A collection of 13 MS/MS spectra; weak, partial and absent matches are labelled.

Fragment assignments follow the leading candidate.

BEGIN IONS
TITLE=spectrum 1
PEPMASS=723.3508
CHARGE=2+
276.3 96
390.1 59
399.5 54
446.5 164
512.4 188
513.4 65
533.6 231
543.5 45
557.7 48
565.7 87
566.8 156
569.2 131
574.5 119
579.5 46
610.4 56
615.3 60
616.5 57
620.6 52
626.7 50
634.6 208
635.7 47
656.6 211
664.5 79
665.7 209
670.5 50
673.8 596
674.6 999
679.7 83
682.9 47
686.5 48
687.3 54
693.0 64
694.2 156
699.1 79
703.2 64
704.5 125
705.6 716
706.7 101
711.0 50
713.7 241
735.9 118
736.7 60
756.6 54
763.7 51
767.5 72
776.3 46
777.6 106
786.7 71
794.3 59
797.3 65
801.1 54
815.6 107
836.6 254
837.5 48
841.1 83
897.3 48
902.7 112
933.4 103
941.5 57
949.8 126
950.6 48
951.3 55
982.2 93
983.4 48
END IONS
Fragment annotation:
276.3  y2
399.5  b4-H3PO4
446.5  y4
512.4  b5-H3PO4
513.4  b5-H3PO4 M+1
533.6  y5
574.5  y11-H3PO4²⁺
610.4  b5
634.6  y6
635.7  y6 M+1
674.6  precursor-H3PO4²⁺
815.6  b8-H3PO4
836.6  y8
837.5  y8 M+1
902.7  b9-H3PO4
949.8  y9
950.6  y9 M+1
Assignment: SLS(+79.97)ELTTTSGLTR [possible, 50%]; or S(+79.97)LSELTTTSGLTR [possible, 50%]
Too few site-determining ions to place the modification firmly.
Source protein: Phosphatidylinositol 4-phosphate 5-kinase 8 (PIP5K8, Q8RY89)

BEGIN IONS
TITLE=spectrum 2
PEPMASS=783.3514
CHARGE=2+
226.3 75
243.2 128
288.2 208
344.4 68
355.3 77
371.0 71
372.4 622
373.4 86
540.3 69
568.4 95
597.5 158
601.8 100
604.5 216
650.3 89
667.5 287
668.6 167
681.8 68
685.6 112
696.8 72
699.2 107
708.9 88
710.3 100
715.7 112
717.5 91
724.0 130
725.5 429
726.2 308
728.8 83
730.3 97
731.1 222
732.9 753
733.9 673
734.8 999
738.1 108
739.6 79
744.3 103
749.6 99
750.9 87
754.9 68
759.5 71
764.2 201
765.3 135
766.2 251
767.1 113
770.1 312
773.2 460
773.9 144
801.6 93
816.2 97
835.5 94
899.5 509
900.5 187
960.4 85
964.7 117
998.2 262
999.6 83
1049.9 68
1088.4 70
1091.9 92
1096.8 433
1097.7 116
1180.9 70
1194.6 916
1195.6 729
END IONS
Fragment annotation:
226.3  b2-NH3
243.2  b2
288.2  y2
344.4  a3
355.3  b3-NH3
372.4  b3
373.4  b3 M+1
568.4  b5
604.5  y5
650.3  b6-NH3
667.5  b6
734.8  precursor-H3PO4²⁺
801.6  y7-H3PO4
899.5  y7
999.6  y9-H3PO4
1096.8  y10-H3PO4
1180.9  b11-H3PO4
1194.6  y10
1195.6  y10 M+1
Assignment: NQEPVVS(+79.97)QSNDLR [probable, 95%]; or NQEPVVSQS(+79.97)NDLR [unlikely, 5%]
Too few site-determining ions to place the modification firmly.
Elemental formula: C60H101N20O27P
Calculated mass: 1564.6883 Da
Error: -0.0 ppm
Source protein: Protein PHOTOPERIODIC CONTROL OF HYPOCOTYL 1 (PCH1, Q84V03)

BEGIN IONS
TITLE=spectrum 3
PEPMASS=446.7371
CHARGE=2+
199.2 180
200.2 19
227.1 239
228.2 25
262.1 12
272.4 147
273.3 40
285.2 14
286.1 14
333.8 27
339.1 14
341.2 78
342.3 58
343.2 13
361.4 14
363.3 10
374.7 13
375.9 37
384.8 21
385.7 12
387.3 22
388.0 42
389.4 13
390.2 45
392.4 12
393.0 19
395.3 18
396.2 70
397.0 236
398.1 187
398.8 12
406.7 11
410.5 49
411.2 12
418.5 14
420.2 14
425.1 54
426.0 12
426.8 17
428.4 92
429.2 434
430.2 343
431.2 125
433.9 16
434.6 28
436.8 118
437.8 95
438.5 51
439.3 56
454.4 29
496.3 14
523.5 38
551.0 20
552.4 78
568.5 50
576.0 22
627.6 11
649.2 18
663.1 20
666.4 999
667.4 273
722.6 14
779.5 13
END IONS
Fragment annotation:
199.2  a2
227.1  b2
272.4  y2
333.8  y5²⁺
439.3  y3
523.5  b5-H3PO4
552.4  y4
568.5  y5-H3PO4
666.4  y5
667.4  y5 M+1
Assignment: LINLS(+79.97)PR [confident, 99%]
Elemental formula: C36H66N11O13P
Calculated mass: 891.4579 Da
Error: +1.9 ppm
Source protein: Protein phosphatase 2C 70 (KAPP, P46014)

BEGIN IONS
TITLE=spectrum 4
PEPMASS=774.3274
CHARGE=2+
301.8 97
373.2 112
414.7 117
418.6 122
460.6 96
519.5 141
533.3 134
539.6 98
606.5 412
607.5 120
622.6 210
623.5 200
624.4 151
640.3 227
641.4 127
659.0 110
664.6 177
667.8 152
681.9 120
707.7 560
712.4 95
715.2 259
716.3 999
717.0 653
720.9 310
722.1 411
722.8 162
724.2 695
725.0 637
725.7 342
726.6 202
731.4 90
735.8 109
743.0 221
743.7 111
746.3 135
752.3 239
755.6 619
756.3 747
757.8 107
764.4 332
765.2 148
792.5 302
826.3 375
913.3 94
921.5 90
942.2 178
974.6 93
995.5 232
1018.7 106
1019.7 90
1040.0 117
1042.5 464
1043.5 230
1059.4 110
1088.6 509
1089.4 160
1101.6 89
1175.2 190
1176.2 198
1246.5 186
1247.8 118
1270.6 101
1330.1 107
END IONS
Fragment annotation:
373.2  b4
418.6  y4
519.5  y5
539.6  y11-H3PO4²⁺
606.5  y6
607.5  y6 M+1
725.7  precursor-H3PO4²⁺
756.3  b7
792.5  y8
921.5  y9
1088.6  y10
1246.5  y12
1270.6  b13-H2O
Assignment: SVDASS(+79.97)EGESTGTLK [probable, 90%]; or SVDAS(+79.97)SEGESTGTLK [unlikely, 10%]
Too few site-determining ions to place the modification firmly.
Elemental formula: C58H99N16O31P
Calculated mass: 1546.6400 Da
Error: +0.2 ppm
Source protein: Protein ELF4-LIKE 2 (EFL2, Q94BS8)

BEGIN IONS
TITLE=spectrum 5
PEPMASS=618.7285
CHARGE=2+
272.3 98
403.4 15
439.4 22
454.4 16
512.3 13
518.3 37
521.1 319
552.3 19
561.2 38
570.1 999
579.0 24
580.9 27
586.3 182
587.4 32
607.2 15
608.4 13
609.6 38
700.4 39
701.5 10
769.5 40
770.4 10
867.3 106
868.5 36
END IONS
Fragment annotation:
272.3  y2
439.4  y3
454.4  y4-H3PO4
518.3  b4
570.1  precursor-H3PO4²⁺
700.4  b6-H3PO4
701.5  b6-H3PO4 M+1
867.3  b7-H3PO4
868.5  b7-H3PO4 M+1
Assignment: RMDDS(+79.97)LS(+79.97)PR [confident, 99%]
Elemental formula: C42H75N15O22P2S
Calculated mass: 1235.4407 Da
Error: +1.4 ppm
Source protein: Serine/arginine-rich splicing factor RS2Z33 (RS2Z33, Q8VYA5)

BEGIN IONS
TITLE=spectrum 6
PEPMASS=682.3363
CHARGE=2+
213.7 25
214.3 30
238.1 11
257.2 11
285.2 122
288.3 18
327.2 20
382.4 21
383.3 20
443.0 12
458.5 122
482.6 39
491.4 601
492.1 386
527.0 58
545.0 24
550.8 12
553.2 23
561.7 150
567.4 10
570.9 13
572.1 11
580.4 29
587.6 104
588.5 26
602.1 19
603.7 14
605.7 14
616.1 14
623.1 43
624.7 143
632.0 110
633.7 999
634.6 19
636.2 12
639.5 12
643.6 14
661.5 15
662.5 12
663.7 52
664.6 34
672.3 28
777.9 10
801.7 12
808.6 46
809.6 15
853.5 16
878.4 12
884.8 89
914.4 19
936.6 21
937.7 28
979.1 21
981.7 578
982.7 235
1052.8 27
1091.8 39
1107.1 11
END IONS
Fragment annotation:
214.3  b3-H3PO4
285.2  b4-H3PO4
288.3  y2
382.4  b5-H3PO4
458.5  y4
491.4  y9²⁺
527.0  y10²⁺
561.7  y11-H2O²⁺
580.4  b7-H3PO4
587.6  y5
588.5  y5 M+1
633.7  precursor-H3PO4²⁺
808.6  b9-H3PO4
809.6  b9-H3PO4 M+1
884.8  y8
981.7  y9
982.7  y9 M+1
1052.8  y10
1091.8  b12-H3PO4
Assignment: S(+79.97)GSAPPTVEGLLR [likely, 70%]; or SGS(+79.97)APPTVEGLLR [unlikely, 30%]
Too few site-determining ions to place the modification firmly.
Source protein: Pumilio homolog 4 (APUM4, Q9SS47)

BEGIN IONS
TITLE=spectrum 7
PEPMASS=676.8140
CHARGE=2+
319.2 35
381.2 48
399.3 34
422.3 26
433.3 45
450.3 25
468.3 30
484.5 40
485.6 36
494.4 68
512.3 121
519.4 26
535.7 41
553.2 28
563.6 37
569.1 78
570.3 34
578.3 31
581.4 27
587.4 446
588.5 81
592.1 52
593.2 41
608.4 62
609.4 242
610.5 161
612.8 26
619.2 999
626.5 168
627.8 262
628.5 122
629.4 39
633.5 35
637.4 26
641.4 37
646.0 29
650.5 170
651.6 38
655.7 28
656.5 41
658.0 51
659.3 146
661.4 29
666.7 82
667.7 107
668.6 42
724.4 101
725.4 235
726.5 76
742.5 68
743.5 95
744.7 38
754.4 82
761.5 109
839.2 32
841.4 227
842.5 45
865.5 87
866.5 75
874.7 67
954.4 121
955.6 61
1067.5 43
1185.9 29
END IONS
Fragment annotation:
319.2  y3
381.2  b4-H2O
399.3  b4
433.3  y4
494.4  b5-H2O
512.3  b5
581.4  b6-H2O
587.4  y6
588.5  y6 M+1
626.5  y12²⁺
627.8  precursor-H3PO4²⁺
667.7  precursor-H2O²⁺
743.5  y8-H3PO4
744.7  y8-H3PO4 M+1
754.4  y7
841.4  y8
842.5  y8 M+1
954.4  y9
955.6  y9 M+1
1067.5  y10
Assignment: TPSLLSS(+79.97)PGNSGR [probable, 90%]; or TPSLLS(+79.97)SPGNSGR [unlikely, 10%]
Too few site-determining ions to place the modification firmly.
Elemental formula: C52H90N17O23P
Calculated mass: 1351.6133 Da
Error: +0.1 ppm

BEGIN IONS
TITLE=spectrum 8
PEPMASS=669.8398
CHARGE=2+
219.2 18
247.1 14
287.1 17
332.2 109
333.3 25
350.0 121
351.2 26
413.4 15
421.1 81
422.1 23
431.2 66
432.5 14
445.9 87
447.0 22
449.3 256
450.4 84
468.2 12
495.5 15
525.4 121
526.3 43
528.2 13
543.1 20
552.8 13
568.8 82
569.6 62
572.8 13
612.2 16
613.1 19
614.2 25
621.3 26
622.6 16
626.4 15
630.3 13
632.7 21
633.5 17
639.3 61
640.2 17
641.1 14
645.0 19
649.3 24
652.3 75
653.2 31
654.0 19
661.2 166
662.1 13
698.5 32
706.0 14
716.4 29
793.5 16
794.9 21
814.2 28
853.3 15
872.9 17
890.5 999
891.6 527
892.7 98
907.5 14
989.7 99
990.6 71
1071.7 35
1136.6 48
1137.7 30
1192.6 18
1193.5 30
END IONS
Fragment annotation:
332.2  b3-H2O
350.0  b3
351.2  b3 M+1
431.2  b4-H2O
445.9  y8²⁺
449.3  b4
450.4  b4 M+1
525.4  y5
526.3  y5 M+1
568.8  y10²⁺
661.2  precursor-H2O²⁺
716.4  b7-H3PO4
890.5  y8
891.6  y8 M+1
989.7  y9
990.6  y9 M+1
1136.6  y10
1137.7  y10 M+1
Assignment: TTFVPST(+79.97)PPALK [likely, 70%]; or TTFVPS(+79.97)TPPALK [unlikely, 30%]
Too few site-determining ions to place the modification firmly.
Source protein: Protein transport protein SEC31 homolog B (SEC31B, Q8L611)

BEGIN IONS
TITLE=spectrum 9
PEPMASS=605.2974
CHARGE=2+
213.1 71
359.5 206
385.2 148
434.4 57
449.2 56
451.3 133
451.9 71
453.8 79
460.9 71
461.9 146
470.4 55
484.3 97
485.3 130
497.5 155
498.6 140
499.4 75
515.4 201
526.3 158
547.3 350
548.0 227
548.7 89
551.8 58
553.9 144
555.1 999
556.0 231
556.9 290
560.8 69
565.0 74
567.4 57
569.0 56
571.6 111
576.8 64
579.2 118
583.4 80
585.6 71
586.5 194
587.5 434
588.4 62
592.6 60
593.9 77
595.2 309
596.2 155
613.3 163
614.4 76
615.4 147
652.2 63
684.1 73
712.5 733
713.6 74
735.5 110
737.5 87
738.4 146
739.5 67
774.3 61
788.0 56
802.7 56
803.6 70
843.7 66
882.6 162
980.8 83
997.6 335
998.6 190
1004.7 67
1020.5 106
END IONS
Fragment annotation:
359.5  y3
385.2  b4
515.4  y5-H3PO4
526.3  y4
613.3  y5
712.5  y6
713.6  y6 M+1
882.6  y8
997.6  y9
998.6  y9 M+1
Assignment: VLDGLVSS(+79.97)PSR [probable, 90%]; or VLDGLVSSPS(+79.97)R [unlikely, 5%]
Too few site-determining ions to place the modification firmly.
Elemental formula: C48H85N14O20P
Calculated mass: 1208.5802 Da
Error: +0.0 ppm

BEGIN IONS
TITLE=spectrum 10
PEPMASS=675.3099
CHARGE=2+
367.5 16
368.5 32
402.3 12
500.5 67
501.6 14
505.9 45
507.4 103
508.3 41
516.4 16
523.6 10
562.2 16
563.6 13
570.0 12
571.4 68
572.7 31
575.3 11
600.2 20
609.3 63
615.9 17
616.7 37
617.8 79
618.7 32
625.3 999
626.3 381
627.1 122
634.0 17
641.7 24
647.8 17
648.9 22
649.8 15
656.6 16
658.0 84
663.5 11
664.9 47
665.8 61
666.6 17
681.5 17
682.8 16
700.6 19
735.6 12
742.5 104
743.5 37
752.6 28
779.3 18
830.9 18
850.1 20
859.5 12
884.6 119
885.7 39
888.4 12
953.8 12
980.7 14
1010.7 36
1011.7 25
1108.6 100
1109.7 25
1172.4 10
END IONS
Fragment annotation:
368.5  b4-H3PO4
500.5  y4
501.6  y4 M+1
505.9  y10-H3PO4²⁺
571.4  y5
681.5  b7-H3PO4
752.6  b8-H3PO4
884.6  y8
885.7  y8 M+1
1010.7  y10-H3PO4
1011.7  y10-H3PO4 M+1
1108.6  y10
1109.7  y10 M+1
Assignment: LQGS(+79.97)PSEAPVER [confident, 98%]
Elemental formula: C53H89N16O23P
Calculated mass: 1348.6024 Da
Error: +2.1 ppm

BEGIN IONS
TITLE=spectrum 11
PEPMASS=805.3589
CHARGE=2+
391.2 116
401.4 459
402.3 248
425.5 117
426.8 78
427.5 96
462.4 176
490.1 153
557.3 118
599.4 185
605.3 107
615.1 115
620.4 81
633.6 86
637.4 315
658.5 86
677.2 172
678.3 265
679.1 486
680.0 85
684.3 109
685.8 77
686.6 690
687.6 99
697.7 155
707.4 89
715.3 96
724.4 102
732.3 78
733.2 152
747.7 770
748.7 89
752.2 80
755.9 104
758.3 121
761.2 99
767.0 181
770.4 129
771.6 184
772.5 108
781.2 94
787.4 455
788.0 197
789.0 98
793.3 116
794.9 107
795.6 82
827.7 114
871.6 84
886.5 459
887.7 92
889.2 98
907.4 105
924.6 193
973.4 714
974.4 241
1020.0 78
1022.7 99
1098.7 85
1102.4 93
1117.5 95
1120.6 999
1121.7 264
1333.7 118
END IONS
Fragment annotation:
391.2  b3
462.4  a4
599.4  y5
620.4  b5-NH3
637.4  b5
686.6  y6
687.6  y6 M+1
707.4  b6-NH3
724.4  b6
732.3  y13²⁺
886.5  y8
887.7  y8 M+1
924.6  b8
973.4  y9
974.4  y9 M+1
1022.7  y10-H3PO4
1098.7  b10
1120.6  y10
1333.7  y12
Assignment: FENVFSSISSS(+79.97)PTK [likely, 80%]; or FENVFSSISSSPT(+79.97)K [unlikely, 10%]; or FENVFSSISS(+79.97)SPTK [unlikely, 5%]
Too few site-determining ions to place the modification firmly.

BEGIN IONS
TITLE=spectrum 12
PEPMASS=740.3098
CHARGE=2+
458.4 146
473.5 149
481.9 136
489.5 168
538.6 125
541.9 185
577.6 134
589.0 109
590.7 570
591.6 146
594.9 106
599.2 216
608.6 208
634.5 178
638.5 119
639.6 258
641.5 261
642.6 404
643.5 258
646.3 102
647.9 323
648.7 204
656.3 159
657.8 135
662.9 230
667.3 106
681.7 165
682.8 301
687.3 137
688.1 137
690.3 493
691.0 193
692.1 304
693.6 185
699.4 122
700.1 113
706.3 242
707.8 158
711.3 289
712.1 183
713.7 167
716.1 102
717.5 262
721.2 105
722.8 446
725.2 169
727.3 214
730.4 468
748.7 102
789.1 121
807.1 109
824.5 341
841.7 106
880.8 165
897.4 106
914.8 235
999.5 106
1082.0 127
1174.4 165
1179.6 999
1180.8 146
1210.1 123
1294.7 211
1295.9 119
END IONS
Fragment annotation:
590.7  y10²⁺
647.9  y11²⁺
656.3  b6
711.3  y6
824.5  y7
1179.6  y10
1294.7  y11
1295.9  y11 M+1
Assignment: NADPEEINSS(+79.97)APR [possible, 60%]; or NADPEEINS(+79.97)SAPR [unlikely, 35%]
Too few site-determining ions to place the modification firmly.
Source protein: B3 domain-containing transcription factor VRN1 (VRN1, Q8L3W1)

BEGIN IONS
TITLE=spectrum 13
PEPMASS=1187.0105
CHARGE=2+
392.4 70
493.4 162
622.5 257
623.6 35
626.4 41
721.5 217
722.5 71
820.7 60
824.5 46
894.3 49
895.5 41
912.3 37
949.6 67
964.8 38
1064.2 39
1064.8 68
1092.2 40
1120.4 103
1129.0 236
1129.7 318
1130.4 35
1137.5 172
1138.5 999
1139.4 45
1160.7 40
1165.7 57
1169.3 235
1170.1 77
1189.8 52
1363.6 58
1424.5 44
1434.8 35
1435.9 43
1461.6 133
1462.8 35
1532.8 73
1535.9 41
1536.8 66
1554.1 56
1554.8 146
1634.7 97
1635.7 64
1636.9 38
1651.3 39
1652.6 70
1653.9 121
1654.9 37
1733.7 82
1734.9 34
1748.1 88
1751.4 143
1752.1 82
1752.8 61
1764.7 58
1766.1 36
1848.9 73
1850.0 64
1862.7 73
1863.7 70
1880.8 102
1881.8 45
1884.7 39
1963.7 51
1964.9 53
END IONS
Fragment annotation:
392.4  y4
493.4  y5 or b4-H2O
622.5  y6
623.6  y6 M+1
626.4  b5
721.5  y7
820.7  y8
824.5  b7-NH3
949.6  y9
964.8  y18-H3PO4²⁺
1064.2  y19²⁺
1137.5  y20²⁺
1138.5  precursor-H3PO4²⁺
1165.7  y11
1424.5  b12
1434.8  y14-H3PO4
1461.6  y13
1462.8  y13 M+1
1532.8  y14
1535.9  y15-H3PO4
1536.8  b13-NH3
1554.8  b14-H3PO4
1634.7  b14-H2O
1652.6  b14
1653.9  b15-H3PO4
1654.9  b15-H3PO4 M+1
1733.7  b15-H2O
1748.1  y16
1764.7  y17-H3PO4
1880.8  b16
1881.8  b16 M+1
Assignment: VFTYDNTAS(+79.97)ETDEVVETSTGK [probable, 85%]; or VFTYDNTASET(+79.97)DEVVETSTGK [unlikely, 10%]
Too few site-determining ions to place the modification firmly.
Elemental formula: C97H150N23O44P
Calculated mass: 2371.9945 Da
Error: +5.0 ppm
Source protein: Zinc finger CCCH domain-containing protein 33 (ZFN1, Q8GXX7)

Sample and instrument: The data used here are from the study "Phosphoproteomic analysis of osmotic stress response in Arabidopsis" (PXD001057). Species sampled: Arabidopsis thaliana. The instrument was LTQ Orbitrap. Fragments were measured at unit resolution, so match them within 0.5 m/z.